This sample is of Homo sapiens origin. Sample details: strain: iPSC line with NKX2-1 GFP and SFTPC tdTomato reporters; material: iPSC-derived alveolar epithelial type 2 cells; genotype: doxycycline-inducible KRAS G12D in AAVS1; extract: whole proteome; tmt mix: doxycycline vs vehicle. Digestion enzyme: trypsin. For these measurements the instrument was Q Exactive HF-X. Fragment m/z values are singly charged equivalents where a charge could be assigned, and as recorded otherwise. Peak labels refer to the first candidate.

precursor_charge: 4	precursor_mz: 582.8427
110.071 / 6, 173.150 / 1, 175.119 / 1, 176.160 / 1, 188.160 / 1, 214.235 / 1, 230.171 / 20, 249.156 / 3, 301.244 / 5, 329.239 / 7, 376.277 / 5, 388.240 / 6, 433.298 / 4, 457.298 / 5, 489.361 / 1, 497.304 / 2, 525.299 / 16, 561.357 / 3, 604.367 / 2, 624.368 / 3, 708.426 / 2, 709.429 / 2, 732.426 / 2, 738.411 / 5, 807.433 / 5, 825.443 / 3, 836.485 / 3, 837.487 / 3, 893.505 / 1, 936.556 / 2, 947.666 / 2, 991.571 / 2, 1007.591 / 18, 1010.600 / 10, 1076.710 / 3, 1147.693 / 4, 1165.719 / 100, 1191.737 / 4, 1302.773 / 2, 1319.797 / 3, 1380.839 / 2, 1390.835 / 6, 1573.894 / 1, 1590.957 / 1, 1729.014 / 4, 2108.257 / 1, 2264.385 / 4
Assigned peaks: 376.277 (y(1) +K[+229.1629]) | 489.361 (y(2) +L) | 947.666 (y(4) +TK[+229.1629]) | 1076.710 (y(5) +E) | 1191.737 (y(6) +D) | 1319.797 (y(7) +Q) | 1390.835 (y(8) +A) | 1590.957 (y(10) +SL) | 388.240 (b(2) +[+229.1629]-SA) | 525.299 (b(3) +H) | 624.368 (b(4) +V) | 738.411 (b(5) +N) | 825.443 (b(6) +S) | 1302.773 (y(7)-NH3) | 807.433 (b(6)-H2O) | 497.304 (a(3)) | 110.071 (Imm-H) | 230.171 (tag ion)
Ranked matches:
* [+229.1629]-SAHVNSLAQDETK[+229.1629]LK[+229.1629] 0.99
PTMs: a TMT 6/10/11-plex tag on the N-terminus, a TMT 6/10/11-plex tag on K13 and a TMT 6/10/11-plex tag on K15; Formula: C93[13C]12H177N24[15N]3O31; Error: -0.0 ppm; Matched intensity: 33%; Cleavages seen: 12 of 14; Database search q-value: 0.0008; From protein: Golgin subfamily A member 4 (GOLGA4, Q13439); Precursor neutral mass: 2327.342 Da; Residues the ladder does not order: S1-A2, T12-K13